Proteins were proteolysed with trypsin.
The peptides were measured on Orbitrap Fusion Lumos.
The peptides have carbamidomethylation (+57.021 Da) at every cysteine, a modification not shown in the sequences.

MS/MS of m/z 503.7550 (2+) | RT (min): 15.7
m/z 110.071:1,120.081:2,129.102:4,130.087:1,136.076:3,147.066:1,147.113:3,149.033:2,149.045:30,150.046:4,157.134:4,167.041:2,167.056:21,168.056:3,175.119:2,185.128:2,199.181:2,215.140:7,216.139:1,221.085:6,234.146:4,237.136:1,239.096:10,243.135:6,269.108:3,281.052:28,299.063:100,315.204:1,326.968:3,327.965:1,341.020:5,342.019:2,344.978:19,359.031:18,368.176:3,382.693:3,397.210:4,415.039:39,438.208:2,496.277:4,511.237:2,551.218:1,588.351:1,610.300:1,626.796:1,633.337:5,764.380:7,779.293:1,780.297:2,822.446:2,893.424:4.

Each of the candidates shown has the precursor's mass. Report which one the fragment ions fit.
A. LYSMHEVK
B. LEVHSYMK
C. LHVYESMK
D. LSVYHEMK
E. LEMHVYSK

Answer: E

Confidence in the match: 0.99
Peak annotations: 764.380 y6 | 215.140 a2 | 243.135 b2 | 633.337 y5 | 397.210 y3 | 893.424 y7 | 234.146 y2 | 496.277 y4 | 129.102 y1-H2O | 147.113 y1 | 136.076 Imm-Y | 382.693 y6^2 | 438.208 y7-H2O^2 | 511.237 b4 | 110.071 Imm-H | 130.087 y1-NH3 | 610.300 b5